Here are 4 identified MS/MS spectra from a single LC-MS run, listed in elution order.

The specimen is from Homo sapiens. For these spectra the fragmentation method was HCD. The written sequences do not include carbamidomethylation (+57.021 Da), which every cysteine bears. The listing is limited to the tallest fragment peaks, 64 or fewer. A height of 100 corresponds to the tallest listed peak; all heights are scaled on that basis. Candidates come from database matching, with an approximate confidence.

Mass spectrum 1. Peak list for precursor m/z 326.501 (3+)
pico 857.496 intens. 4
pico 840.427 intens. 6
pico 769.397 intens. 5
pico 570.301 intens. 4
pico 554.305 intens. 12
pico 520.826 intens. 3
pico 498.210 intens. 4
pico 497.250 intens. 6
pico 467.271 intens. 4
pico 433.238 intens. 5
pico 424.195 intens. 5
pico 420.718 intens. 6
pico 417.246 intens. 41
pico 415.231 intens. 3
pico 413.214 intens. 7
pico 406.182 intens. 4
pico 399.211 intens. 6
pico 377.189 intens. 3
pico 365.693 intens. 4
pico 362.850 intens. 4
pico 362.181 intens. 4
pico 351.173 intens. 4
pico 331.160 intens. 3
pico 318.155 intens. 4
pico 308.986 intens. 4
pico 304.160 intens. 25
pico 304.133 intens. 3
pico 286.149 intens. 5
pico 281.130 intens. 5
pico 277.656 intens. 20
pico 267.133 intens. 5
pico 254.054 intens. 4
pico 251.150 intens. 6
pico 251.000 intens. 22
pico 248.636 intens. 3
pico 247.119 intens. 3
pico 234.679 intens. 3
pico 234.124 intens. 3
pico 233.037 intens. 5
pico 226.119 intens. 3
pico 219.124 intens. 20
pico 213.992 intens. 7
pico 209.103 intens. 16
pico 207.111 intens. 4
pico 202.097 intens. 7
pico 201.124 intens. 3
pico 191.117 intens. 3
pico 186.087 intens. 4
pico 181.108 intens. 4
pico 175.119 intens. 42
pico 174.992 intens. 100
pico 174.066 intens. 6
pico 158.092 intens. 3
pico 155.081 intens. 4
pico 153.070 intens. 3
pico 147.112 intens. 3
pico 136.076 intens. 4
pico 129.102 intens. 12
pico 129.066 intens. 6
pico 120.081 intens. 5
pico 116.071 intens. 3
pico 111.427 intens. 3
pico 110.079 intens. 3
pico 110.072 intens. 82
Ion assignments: 175.119 = y1, 304.160 = y2, 417.246 = y3, 554.305 = y4, 277.656 = y4++, 219.124 = y5+++, 769.397 = y6, 840.427 = y7, 420.718 = y7++, 209.103 = b2, 424.195 = b4, 281.130 = b5++, 158.092 = y1-NH3, 286.149 = y2-H2O, 153.070 = b3-H2O++, 406.182 = b4-H2O, 181.108 = a2, 186.087 = internal AN, 251.150 = internal HL, 110.072 = imm H
Peptide call: HANTHLER
Conf.: confident
Modified residues: none
Measured neutral mass: 976.481 Da

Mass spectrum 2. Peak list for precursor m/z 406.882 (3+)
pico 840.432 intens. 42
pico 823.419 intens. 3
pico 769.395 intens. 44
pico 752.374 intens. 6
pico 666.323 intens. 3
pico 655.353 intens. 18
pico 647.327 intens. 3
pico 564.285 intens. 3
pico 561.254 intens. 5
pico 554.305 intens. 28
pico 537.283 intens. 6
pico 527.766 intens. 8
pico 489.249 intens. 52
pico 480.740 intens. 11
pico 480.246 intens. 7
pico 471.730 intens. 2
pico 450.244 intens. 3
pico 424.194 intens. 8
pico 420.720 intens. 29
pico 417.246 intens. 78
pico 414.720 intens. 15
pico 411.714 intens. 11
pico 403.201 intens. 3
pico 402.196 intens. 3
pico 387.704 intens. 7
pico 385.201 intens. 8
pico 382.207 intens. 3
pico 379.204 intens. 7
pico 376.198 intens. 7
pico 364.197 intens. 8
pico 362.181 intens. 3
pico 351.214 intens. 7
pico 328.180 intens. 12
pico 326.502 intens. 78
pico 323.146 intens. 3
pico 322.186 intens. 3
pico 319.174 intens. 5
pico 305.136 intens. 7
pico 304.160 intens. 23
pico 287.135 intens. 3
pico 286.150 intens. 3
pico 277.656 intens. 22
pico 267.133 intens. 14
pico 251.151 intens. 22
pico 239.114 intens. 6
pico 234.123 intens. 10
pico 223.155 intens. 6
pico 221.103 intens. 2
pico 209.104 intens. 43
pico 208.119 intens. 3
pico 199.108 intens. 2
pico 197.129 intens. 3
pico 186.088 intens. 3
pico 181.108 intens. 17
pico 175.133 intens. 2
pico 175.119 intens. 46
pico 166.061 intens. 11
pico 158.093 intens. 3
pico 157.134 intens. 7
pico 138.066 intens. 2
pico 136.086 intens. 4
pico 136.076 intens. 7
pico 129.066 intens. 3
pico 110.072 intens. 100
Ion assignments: 175.119 = y1, 304.160 = y2, 417.246 = y3, 554.305 = y4, 277.656 = y4++, 655.353 = y5, 328.180 = y5++, 769.395 = y6, 385.201 = y6++, 840.432 = y7, 420.720 = y7++, 489.249 = y8++, 326.502 = y8+++, 364.197 = y9+++, 129.066 = b2, 450.244 = b5, 564.285 = b6, 158.093 = y1-NH3, 286.150 = y2-H2O, 287.135 = y2-NH3, 537.283 = y4-NH3, 319.174 = y5-H2O++, 752.374 = y6-NH3, 376.198 = y6-H2O++, 411.714 = y7-H2O++, 480.246 = y8-H2O++, 480.740 = y8-NH3++, 647.327 = b7-H2O, 181.108 = internal HA-CO, 186.088 = internal AN, 209.104 = internal HA, 221.103 = internal TH-H2O, 223.155 = internal IH-CO, 239.114 = internal TH, 251.151 = internal IH, 322.186 = internal AIH, 323.146 = internal HAN, 424.194 = internal HANT, 110.072 = imm H
Peptide call: GAIHANTHLER
Conf.: confident
Modified residues: none
Measured neutral mass: 1217.624 Da

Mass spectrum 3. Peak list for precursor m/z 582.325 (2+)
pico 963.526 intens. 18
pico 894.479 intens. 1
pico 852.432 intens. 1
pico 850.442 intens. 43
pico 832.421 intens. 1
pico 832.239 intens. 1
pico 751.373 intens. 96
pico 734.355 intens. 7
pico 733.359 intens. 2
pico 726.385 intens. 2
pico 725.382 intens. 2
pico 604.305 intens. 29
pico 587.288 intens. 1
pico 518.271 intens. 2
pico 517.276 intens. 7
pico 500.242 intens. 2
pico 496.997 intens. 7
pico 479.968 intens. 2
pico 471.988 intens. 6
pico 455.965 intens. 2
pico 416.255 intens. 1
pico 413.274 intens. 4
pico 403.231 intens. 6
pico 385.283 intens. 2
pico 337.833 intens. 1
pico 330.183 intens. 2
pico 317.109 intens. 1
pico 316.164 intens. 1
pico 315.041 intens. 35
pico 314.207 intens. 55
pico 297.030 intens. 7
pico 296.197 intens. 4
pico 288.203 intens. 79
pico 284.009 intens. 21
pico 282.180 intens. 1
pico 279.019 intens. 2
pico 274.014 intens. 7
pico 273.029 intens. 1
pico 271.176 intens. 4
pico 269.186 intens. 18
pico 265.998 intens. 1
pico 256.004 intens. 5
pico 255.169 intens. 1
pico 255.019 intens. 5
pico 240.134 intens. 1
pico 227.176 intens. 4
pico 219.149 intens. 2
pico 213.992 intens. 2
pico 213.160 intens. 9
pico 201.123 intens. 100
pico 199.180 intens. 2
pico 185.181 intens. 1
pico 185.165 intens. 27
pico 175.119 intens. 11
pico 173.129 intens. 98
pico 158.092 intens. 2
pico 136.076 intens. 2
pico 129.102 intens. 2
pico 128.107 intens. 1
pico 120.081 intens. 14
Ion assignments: 175.119 = y1, 288.203 = y2, 403.231 = y3, 517.276 = y4, 604.305 = y5, 751.373 = y6, 850.442 = y7, 963.526 = y8, 201.123 = b2, 314.207 = b3, 413.274 = b4, 158.092 = y1-NH3, 271.176 = y2-NH3, 500.242 = y4-NH3, 733.359 = y6-H2O, 296.197 = b3-H2O, 173.129 = a2, 385.283 = a4, 185.165 = internal LV-CO, 199.180 = internal LL-CO, 213.160 = internal LV, 227.176 = internal LL, 317.109 = internal SND, 120.081 = imm F
Peptide call: SLLVFSNDLR
Conf.: confident
Modified residues: none
Measured neutral mass: 1162.635 Da

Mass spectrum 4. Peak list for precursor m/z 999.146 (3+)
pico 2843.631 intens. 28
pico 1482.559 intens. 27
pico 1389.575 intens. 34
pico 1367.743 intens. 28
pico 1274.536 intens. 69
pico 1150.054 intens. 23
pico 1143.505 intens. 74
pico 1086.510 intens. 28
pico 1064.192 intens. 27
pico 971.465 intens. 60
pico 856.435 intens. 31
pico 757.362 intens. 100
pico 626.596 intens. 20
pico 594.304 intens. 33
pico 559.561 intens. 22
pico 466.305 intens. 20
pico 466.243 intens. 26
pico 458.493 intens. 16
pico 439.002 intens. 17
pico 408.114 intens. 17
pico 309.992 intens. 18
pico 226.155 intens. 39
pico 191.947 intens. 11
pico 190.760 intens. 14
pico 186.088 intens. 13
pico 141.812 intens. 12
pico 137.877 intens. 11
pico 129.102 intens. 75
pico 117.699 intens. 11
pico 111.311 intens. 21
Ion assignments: 466.243 = y3, 594.304 = y4, 757.362 = y5, 856.435 = y6, 971.465 = y7, 1143.505 = y9, 1274.536 = y10, 1389.575 = y11, 226.155 = b2, 186.088 = internal GQ
Peptide call: PKPGVMTQEVGQLLQDMGDDVYQQYR
Conf.: fairly confident
Modified residues: none
Measured neutral mass: 2994.416 Da